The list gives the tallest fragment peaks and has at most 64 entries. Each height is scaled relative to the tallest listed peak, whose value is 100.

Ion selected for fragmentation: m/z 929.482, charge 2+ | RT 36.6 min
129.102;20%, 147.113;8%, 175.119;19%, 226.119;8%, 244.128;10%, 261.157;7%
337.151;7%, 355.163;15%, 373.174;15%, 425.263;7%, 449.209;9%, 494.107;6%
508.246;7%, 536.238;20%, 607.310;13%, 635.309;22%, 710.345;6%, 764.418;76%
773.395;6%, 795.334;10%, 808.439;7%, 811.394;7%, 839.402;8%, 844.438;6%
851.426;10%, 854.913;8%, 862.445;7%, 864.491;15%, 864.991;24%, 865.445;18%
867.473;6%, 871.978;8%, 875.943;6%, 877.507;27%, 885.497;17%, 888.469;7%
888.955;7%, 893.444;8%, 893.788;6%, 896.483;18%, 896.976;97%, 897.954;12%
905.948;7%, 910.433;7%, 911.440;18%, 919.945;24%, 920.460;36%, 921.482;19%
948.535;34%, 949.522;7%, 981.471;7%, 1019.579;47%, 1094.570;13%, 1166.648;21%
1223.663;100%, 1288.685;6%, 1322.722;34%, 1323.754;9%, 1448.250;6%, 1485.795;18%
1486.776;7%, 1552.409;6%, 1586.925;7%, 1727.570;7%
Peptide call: DKEYVGFAALPNQLHR
Est. probability: 0.99
Modifications: none
Formula: C84H128N24O24
Theoretical neutral mass: 1856.9533 Da
Backbone bonds with an ion: 12 of 15
Precursor neutral mass: 1856.949 Da
Matched peaks:
y11	1223.663
y6	764.418
y9	1019.579
y8	948.535
y12	1322.722
y7	877.507
b5	635.309
y10	1166.648
b4	536.238
y1	175.119
y13	1485.795
b3	373.174
b3-H2O	355.163
b10	1094.570
a5	607.310
b2	244.128
b2-H2O	226.119
b7	839.402
y15^2	871.978
b8	910.433
y3	425.263
b9	981.471

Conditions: These are HCD spectra. The sample consists of synthetic peptides.